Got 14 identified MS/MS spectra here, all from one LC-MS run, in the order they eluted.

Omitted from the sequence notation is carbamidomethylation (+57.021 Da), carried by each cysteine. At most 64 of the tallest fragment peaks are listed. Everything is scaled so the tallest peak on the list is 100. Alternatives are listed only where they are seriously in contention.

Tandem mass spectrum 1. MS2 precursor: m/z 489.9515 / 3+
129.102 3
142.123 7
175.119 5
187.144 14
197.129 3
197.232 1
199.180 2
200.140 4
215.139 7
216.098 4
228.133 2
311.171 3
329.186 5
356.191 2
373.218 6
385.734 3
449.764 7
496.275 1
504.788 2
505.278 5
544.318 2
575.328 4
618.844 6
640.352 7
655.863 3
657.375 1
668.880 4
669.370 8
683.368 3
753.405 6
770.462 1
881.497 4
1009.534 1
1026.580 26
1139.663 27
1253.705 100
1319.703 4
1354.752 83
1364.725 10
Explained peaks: 175.119 y1; 373.218 y3; 657.375 y6; 770.462 y7; 385.734 y7++; 449.764 y8++; 1026.580 y9; 1139.663 y10; 1253.705 y11; 1354.752 y12; 215.139 b2; 356.191 y3-NH3; 640.352 y6-NH3; 881.497 y8-NH3; 504.788 y9-H2O++; 505.278 y9-NH3++; 618.844 y11-NH3++; 668.880 y12-H2O++; 669.370 y12-NH3++; 197.129 b2-H2O; 311.171 b3-H2O; 187.144 a2; 200.140 internal-NL-CO; 216.098 internal-TN; 228.133 internal-NL
Possible sequences:
* ITNLQQLGARPTR, 0.99
Bond coverage: 9 of 12; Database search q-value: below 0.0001

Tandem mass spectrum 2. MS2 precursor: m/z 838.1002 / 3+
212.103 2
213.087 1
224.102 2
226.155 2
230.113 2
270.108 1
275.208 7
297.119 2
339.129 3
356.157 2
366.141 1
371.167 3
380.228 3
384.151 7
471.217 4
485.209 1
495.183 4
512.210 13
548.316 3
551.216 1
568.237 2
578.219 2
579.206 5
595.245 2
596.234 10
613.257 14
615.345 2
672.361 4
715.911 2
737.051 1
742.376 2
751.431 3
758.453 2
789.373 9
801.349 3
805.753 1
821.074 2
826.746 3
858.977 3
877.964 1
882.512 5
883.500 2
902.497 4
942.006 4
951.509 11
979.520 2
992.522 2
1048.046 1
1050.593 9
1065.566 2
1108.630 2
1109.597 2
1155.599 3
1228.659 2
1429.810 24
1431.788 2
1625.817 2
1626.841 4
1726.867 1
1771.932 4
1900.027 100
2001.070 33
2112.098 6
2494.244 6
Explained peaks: 275.208 y2; 615.345 y6; 672.361 y7; 1050.593 y11; 1429.810 y15; 1900.027 y20; 2001.070 y21; 270.108 b3; 384.151 b4; 512.210 b5; 613.257 b6; 942.006 y20-NH3++; 992.522 y21-NH3++; 2112.098 y22-NH3; 366.141 b4-H2O; 495.183 b5-NH3; 595.245 b6-H2O; 596.234 b6-NH3; 356.157 a4; 212.103 internal-QT-H2O; 226.155 internal-PK; 230.113 internal-QT; 380.228 internal-PGPK; 471.217 internal-PSSQA; 548.316 internal-PGPKPA
Possible sequences:
* (pyro)-QSANQTPSSQAPGPKPAPIGPAGDKK, 0.90
Bond coverage: 9 of 25; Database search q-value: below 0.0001

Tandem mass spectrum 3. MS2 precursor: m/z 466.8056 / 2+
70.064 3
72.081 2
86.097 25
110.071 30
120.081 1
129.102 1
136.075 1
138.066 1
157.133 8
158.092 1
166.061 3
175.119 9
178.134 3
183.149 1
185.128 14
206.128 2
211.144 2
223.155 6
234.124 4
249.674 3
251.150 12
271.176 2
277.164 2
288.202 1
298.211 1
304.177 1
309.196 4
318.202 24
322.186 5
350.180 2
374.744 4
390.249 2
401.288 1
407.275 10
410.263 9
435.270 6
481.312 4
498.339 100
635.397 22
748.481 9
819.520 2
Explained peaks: 175.119 y1; 288.202 y2; 401.288 y3; 498.339 y4; 249.674 y4++; 635.397 y5; 318.202 y5++; 748.481 y6; 374.744 y6++; 819.520 y7; 410.263 y7++; 185.128 b2; 298.211 b3; 435.270 b4; 158.092 y1-NH3; 271.176 y2-NH3; 481.312 y4-NH3; 157.133 a2; 407.275 a4; 183.149 internal-PI-CO; 211.144 internal-PI; 223.155 internal-LH-CO; 251.150 internal-LH; 322.186 internal-ALH; 70.064 Imm-P; 86.097 Imm-L/I; 110.071 Imm-H
Possible sequences:
* LALHPILR, 0.99
Bond coverage: 7 of 7; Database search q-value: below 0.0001

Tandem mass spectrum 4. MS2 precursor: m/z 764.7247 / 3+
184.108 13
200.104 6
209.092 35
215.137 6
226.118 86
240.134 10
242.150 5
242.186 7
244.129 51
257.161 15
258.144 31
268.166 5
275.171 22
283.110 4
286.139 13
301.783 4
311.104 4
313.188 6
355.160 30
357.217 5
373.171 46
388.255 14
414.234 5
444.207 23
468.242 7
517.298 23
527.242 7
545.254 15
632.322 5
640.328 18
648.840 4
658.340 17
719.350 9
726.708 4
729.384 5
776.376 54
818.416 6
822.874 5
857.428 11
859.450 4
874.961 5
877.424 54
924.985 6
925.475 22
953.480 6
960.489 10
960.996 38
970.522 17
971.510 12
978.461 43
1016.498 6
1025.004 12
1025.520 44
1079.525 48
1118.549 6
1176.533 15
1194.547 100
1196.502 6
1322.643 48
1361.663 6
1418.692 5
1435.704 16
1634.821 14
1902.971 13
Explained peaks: 275.171 y2; 388.255 y3; 517.298 y4; 632.322 y5; 719.350 y6; 776.376 y7; 877.424 y8; 978.461 y9; 1079.525 y10; 1194.547 y11; 1322.643 y12; 1435.704 y13; 1634.821 y15; 924.985 y17++; 960.489 y18++; 1025.004 y19++; 244.129 b2; 373.171 b3; 444.207 b4; 545.254 b5; 658.340 b6; 729.384 b7; 857.428 b8; 970.522 b9; 257.161 y2-H2O; 258.144 y2-NH3; 1176.533 y11-H2O; 1418.692 y13-NH3; 1902.971 y18-NH3; 1016.498 y19-NH3++; 226.118 b2-H2O; 355.160 b3-H2O; 527.242 b5-H2O; 640.328 b6-H2O; 953.480 b9-NH3; 648.840 b12-H2O++; 200.104 internal-AQ; 215.137 internal-TI; 242.150 internal-QL; 242.186 internal-LK; 313.188 internal-IAQ; 414.234 internal-TIAQ
Possible sequences:
* DKEATIAQLKDTTTGSDELQK, 0.99
Bond coverage: 18 of 20; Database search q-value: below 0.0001

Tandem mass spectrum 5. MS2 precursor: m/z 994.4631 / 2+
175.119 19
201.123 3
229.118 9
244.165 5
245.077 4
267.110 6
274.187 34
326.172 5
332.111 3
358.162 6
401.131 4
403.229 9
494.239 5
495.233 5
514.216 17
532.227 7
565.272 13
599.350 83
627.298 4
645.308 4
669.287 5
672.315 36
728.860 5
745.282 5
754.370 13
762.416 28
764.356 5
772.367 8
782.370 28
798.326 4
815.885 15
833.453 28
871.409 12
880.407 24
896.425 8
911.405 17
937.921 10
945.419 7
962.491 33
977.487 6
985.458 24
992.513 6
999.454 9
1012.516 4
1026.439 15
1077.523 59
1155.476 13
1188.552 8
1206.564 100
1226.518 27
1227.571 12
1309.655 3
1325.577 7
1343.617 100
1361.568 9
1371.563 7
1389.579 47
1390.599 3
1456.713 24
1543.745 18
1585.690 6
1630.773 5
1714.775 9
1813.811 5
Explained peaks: 175.119 y1; 274.187 y2; 403.229 y3; 599.350 y5; 762.416 y6; 833.453 y7; 962.491 y8; 1077.523 y9; 1206.564 y10; 1343.617 y11; 672.315 y11++; 1456.713 y12; 728.860 y12++; 1543.745 y13; 772.367 y13++; 1630.773 y14; 815.885 y14++; 880.407 y15++; 937.921 y16++; 229.118 b2; 358.162 b3; 532.227 b5; 645.308 b6; 782.370 b7; 911.405 b8; 1026.439 b9; 1155.476 b10; 1226.518 b11; 1389.579 b12; 1585.690 b14; 1813.811 b16; 1188.552 y10-H2O; 871.409 y15-H2O++; 514.216 b5-H2O; 627.298 b6-H2O; 764.356 b7-H2O; 1371.563 b12-H2O; 201.123 a2; 754.370 a7; 985.458 parent-H2O++; 245.077 internal-DE; 267.110 internal-HE; 326.172 internal-PVE; 332.111 internal-DES
Possible sequences:
* IDESSLHEDEAYPVEVR, 0.99
Bond coverage: 15 of 16; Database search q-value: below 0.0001

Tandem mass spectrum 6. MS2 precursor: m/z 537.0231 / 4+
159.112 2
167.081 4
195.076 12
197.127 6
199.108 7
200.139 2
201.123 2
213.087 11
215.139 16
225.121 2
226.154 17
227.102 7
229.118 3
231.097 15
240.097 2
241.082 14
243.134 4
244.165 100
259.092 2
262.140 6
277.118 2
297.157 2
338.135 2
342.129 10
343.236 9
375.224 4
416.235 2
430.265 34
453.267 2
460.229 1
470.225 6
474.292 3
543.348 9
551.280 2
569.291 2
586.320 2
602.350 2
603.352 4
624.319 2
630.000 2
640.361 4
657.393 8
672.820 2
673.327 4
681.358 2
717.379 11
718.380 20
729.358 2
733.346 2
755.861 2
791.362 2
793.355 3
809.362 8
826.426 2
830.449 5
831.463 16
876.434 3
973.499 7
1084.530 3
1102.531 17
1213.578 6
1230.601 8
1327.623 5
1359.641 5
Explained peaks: 244.165 y2; 343.236 y3; 430.265 y4; 543.348 y5; 657.393 y6; 259.092 b2; 226.154 y2-H2O; 640.361 y6-NH3; 241.082 b2-H2O; 338.135 b3-H2O; 809.362 b7-H2O; 1213.578 b10-H2O; 793.355 b13-NH3++; 231.097 a2; 197.127 internal-VP; 199.108 internal-EP-CO; 201.123 internal-LS; 227.102 internal-EP; 277.118 internal-EF; 342.129 internal-PED; 470.225 internal-PEDK; 569.291 internal-PEDKV
Possible sequences:
* EEPEDKVKEFEQNLSVPK, 0.90
Bond coverage: 6 of 17; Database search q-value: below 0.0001
Probable co-eluting peptide: ELIDQVLDK [z=2] - 243.134 b2; 262.140 y2; 375.224 y3; 474.292 y4; 602.350 y5; 717.379 y6

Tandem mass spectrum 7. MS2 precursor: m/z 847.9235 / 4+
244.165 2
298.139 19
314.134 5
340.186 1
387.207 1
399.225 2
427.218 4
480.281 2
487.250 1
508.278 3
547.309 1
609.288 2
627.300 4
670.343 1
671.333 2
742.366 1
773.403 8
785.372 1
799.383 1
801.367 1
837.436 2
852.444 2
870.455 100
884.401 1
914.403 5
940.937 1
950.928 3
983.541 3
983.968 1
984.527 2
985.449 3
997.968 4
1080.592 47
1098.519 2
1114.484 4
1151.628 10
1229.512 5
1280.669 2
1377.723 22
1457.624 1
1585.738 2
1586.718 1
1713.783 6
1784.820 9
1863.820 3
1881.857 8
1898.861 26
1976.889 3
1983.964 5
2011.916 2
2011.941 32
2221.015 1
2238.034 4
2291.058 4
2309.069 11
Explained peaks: 244.165 y2; 547.309 y5; 773.403 y7; 387.207 y7++; 870.455 y8; 983.541 y9; 1080.592 y10; 1151.628 y11; 1280.669 y12; 1377.723 y13; 314.134 b3; 427.218 b4; 670.343 b6; 799.383 b7; 914.403 b8; 985.449 b9; 1114.484 b10; 1229.512 b11; 1713.783 b15; 1784.820 b16; 1898.861 b17; 2011.941 b18; 2238.034 b20; 2309.069 b21; 852.444 y8-H2O; 884.401 b16-NH3++; 940.937 b17-H2O++; 997.968 b18-NH3++; 2221.015 b20-NH3; 2291.058 b21-H2O; 399.225 a4; 298.139 internal-PEA; 340.186 internal-PEI; 508.278 internal-PEAPL; 627.300 internal-PPETTT
Possible sequences:
* SPEIKDEDAEDKENLANIPEAPLPPETTTPK, 0.99
Bond coverage: 20 of 30; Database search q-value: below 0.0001

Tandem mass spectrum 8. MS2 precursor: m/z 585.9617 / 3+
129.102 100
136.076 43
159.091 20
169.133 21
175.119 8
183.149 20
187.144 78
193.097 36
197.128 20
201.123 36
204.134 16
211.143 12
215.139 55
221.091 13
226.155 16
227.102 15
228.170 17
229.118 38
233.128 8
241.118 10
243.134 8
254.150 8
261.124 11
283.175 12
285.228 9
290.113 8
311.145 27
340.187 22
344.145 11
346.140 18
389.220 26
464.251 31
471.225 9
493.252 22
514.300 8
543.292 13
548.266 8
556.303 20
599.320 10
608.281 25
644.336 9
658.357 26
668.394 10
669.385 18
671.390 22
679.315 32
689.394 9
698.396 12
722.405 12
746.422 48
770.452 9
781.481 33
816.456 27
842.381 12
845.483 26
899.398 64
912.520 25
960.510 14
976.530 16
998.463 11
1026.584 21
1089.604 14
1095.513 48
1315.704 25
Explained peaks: 175.119 y1; 556.303 y4; 669.385 y5; 816.456 y6; 1026.584 y8; 229.118 b2; 912.520 y7-NH3; 201.123 a2
Possible sequences:
* VEVGDDDPIFIHIMR, 0.90
Bond coverage: 6 of 14; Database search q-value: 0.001

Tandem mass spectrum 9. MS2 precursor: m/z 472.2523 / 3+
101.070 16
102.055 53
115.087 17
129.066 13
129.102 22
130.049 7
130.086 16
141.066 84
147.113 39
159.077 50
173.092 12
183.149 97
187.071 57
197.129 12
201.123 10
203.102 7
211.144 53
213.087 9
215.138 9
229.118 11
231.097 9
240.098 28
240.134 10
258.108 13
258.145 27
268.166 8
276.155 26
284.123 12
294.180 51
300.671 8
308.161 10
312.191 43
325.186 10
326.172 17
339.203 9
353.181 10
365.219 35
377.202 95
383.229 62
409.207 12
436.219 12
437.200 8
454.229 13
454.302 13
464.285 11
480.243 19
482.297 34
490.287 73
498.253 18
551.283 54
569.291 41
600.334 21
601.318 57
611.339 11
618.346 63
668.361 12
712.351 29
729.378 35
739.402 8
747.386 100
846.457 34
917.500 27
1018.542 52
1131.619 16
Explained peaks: 147.113 y1; 276.155 y2; 377.202 y3; 490.287 y4; 618.346 y5; 747.386 y6; 846.457 y7; 917.500 y8; 1018.542 y9; 1131.619 y10; 187.071 b2; 284.123 b3; 498.253 b5; 569.291 b6; 668.361 b7; 129.102 y1-H2O; 130.086 y1-NH3; 258.145 y2-H2O; 600.334 y5-H2O; 601.318 y5-NH3; 300.671 y5-H2O++; 729.378 y6-H2O; 480.243 b5-H2O; 551.283 b6-H2O; 159.077 a2; 173.092 internal-TA; 183.149 internal-PL-CO; 197.129 internal-LT-H2O; 201.123 internal-VE-CO; 203.102 internal-TE-CO; 211.144 internal-PL; 213.087 internal-DP; 215.138 internal-LT; 229.118 internal-VE; 231.097 internal-TE; 240.098 internal-EQ-H2O; 258.108 internal-EQ; 294.180 internal-PLT-H2O; 312.191 internal-PLT; 326.172 internal-DPL; 383.229 internal-PLTA; 482.297 internal-PLTAV; 611.339 internal-PLTAVE; 101.070 Imm-Q; 102.055 Imm-E
Possible sequences:
* ADPLTAVEQLTEK, 0.99
Bond coverage: 11 of 12; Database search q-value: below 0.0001

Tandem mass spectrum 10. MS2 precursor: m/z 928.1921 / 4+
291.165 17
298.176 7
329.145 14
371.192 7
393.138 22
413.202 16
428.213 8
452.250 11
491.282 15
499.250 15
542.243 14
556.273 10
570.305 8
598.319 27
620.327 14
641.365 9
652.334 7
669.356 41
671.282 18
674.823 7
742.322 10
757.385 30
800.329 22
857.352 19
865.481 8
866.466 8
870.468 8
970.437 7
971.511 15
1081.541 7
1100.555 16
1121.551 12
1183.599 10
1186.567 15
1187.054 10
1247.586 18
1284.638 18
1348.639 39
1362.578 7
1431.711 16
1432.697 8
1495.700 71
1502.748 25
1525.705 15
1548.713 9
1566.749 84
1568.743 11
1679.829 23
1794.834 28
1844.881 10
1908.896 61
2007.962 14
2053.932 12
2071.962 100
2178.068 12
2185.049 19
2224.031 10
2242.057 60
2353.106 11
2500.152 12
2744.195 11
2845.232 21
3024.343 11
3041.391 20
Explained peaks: 291.165 y3; 491.282 y5; 620.327 y6; 757.385 y7; 870.468 y8; 971.511 y9; 1100.555 y10; 1247.586 y11; 1348.639 y12; 674.823 y12++; 1495.700 y13; 1566.749 y14; 1679.829 y15; 1908.896 y17; 2071.962 y18; 2185.049 y19; 2242.057 y20; 2500.152 y22; 2744.195 y24; 3041.391 y27; 371.192 b4; 499.250 b5; 598.319 b6; 669.356 b7; 865.481 b9; 1081.541 b11; 1525.705 b15; 1183.599 y11-CH4SO; 1284.638 y12-CH4SO; 1431.711 y13-CH4SO; 1502.748 y14-CH4SO; 2007.962 y18-CH4SO; 2053.932 y18-H2O; 2178.068 y20-CH4SO; 2224.031 y20-H2O; 2353.106 y21-H2O; 3024.343 y27-NH3; 652.334 b7-NH3; 641.365 a7; 298.176 internal-PVT; 329.145 internal-AEQ; 393.138 internal-YND; 413.202 internal-PVTD; 428.213 internal-AEQV; 542.243 internal-PVTDE; 671.282 internal-PVTDEE
Possible sequences:
* GIAEQVAPVTDEEEGLYNDIAFTM(ox)ETLHESLGSK, 0.99
Bond coverage: 24 of 33; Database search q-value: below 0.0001

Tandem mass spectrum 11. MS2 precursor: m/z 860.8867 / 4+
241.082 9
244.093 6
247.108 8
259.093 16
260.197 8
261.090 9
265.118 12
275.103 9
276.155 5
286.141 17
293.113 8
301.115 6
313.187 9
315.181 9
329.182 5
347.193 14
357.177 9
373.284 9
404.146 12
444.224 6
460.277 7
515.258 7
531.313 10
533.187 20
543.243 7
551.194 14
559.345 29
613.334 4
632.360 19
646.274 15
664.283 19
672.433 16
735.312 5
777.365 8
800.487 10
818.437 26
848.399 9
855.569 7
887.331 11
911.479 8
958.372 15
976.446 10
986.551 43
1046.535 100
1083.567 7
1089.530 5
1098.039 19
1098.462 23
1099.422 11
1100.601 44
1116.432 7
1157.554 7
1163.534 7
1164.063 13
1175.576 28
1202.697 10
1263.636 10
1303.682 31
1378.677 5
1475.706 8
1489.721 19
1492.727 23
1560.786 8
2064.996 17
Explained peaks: 276.155 y2; 347.193 y3; 460.277 y4; 531.313 y5; 632.360 y6; 818.437 y7; 1046.535 y9; 1175.576 y10; 1303.682 y11; 1560.786 y13; 2064.996 y17; 286.141 b3; 357.177 b4; 543.243 b6; 887.331 b10; 958.372 b11; 1116.432 b13; 329.182 y3-H2O; 515.258 y9-NH3++; 1157.554 y10-H2O; 244.093 internal-GDA; 301.115 internal-GDAG; 444.224 internal-WKE
Possible sequences:
* IGDAGEGDDGAGTMEEDFLAWKEPMWTALAEK, 0.99
Bond coverage: 17 of 31; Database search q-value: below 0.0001
Probable co-eluting peptide: EYEEILAQIDNYNGEQLGELIK [z=3] - 260.197 y2; 293.113 b2; 551.194 b4; 559.345 y5; 664.283 b5; 777.365 b6; 800.487 y7; 848.399 b7; 986.551 y9; 1492.727 y13

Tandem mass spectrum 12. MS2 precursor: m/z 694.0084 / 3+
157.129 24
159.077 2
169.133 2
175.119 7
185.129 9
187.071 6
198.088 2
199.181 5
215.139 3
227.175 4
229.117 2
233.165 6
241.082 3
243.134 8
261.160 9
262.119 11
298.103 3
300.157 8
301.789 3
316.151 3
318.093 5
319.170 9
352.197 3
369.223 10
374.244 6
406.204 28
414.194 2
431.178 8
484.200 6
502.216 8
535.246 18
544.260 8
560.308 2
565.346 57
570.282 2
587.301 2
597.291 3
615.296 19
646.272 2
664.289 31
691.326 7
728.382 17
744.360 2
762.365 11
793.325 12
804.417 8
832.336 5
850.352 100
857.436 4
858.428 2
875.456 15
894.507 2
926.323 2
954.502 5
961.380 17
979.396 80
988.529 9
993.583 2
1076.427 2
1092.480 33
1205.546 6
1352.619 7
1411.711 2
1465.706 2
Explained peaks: 175.119 y1; 319.170 y3; 406.204 y4; 535.246 y5; 664.289 y6; 793.325 y7; 850.352 y8; 979.396 y9; 1092.480 y10; 1205.546 y11; 1352.619 y12; 1465.706 y13; 185.129 b2; 300.157 b3; 502.216 b5; 615.296 b6; 728.382 b7; 875.456 b8; 988.529 b9; 646.272 y6-H2O; 832.336 y8-H2O; 961.380 y9-H2O; 484.200 b5-H2O; 597.291 b6-H2O; 857.436 b8-H2O; 587.301 a6; 159.077 internal-EG-CO; 187.071 internal-EG; 199.181 internal-II-CO; 215.139 internal-IE-CO; 227.175 internal-II; 229.117 internal-LD; 233.165 internal-IF-CO; 243.134 internal-IE; 261.160 internal-IF; 316.151 internal-LDS; 318.093 internal-DSD; 374.244 internal-IIF; 431.178 internal-LDSD
Possible sequences:
* ALDSDIIFLIEGEEESGSR, 0.99
Bond coverage: 15 of 18; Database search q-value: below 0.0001

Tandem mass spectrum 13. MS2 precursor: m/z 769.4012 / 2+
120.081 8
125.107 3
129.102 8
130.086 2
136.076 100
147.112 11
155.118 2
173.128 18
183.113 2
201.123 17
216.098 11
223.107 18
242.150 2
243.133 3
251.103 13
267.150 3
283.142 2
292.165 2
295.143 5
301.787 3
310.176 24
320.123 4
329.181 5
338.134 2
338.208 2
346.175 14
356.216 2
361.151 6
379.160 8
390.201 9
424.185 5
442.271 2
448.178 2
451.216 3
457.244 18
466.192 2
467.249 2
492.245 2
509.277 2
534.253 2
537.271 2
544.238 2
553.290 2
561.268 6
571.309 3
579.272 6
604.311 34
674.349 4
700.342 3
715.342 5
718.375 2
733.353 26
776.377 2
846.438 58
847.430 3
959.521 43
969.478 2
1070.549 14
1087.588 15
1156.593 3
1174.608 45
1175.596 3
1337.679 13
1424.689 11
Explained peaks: 147.112 y1; 310.176 y2; 457.244 y3; 604.311 y4; 733.353 y5; 846.438 y6; 959.521 y7; 1087.588 y8; 1174.608 y9; 1337.679 y10; 201.123 b2; 451.216 b4; 579.272 b5; 129.102 y1-H2O; 130.086 y1-NH3; 292.165 y2-H2O; 715.342 y5-H2O; 1070.549 y8-NH3; 1156.593 y9-H2O; 183.113 b2-H2O; 346.175 b3-H2O; 561.268 b5-H2O; 674.349 b6-H2O; 173.128 a2; 216.098 internal-SQ; 223.107 internal-SY-CO; 242.150 internal-QI; 243.133 internal-LE; 251.103 internal-SY; 267.150 internal-FF-CO; 295.143 internal-FF; 320.123 internal-SYS-H2O; 329.181 internal-SQI; 338.134 internal-SYS; 338.208 internal-ILE-H2O; 356.216 internal-ILE; 361.151 internal-YSQ-H2O; 379.160 internal-YSQ; 390.201 internal-LEF; 424.185 internal-EFF; 466.192 internal-SYSQ; 492.245 internal-YSQI; 537.271 internal-LEFF; 120.081 Imm-F; 136.076 Imm-Y
Possible sequences:
* LSYSQILEFFYK, 0.99
Bond coverage: 10 of 11; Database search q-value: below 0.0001

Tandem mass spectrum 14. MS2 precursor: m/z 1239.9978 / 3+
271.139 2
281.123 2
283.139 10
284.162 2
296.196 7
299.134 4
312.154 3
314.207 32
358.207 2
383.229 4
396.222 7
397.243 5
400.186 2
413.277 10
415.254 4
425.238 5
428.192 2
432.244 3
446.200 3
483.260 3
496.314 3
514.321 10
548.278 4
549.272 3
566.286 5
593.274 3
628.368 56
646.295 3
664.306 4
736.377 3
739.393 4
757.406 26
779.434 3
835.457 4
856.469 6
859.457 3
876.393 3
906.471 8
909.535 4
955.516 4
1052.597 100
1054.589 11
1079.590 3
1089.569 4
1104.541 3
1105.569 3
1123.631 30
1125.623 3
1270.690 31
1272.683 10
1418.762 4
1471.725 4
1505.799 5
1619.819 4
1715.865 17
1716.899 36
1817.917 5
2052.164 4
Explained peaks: 432.244 y4; 628.368 y6; 757.406 y7; 856.469 y8; 1052.597 y10; 1123.631 y11; 1270.690 y12; 314.207 b3; 413.277 b4; 514.321 b5; 909.535 b9; 739.393 y7-H2O; 296.196 b3-H2O; 496.314 b5-H2O; 779.434 b8-NH3; 281.123 internal-PNS-H2O; 283.139 internal-PGQ; 299.134 internal-PNS; 312.154 internal-PVD; 396.222 internal-PGQL; 425.238 internal-PVVE; 446.200 internal-PNSF; 593.274 internal-PNSFF; 664.306 internal-PNSFFA
Possible sequences:
* TVLVTPGQLSTPLFYGVQTPNSFFAPVVEPVDVAK, 0.90
Bond coverage: 11 of 34; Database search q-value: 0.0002

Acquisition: This sample is of Sordaria macrospora origin. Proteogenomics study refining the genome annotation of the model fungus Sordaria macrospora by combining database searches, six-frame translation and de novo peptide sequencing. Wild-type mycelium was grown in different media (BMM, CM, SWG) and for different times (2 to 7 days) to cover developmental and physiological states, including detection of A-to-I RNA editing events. Recorded for this sample: strain: R19027 (wild type); genotype: wild type; genome: PRJNA391581; material: mycelium; time: 7 days; medium: BMM liquid medium; method: trypsin digestion, pH 8. Protease used: trypsin.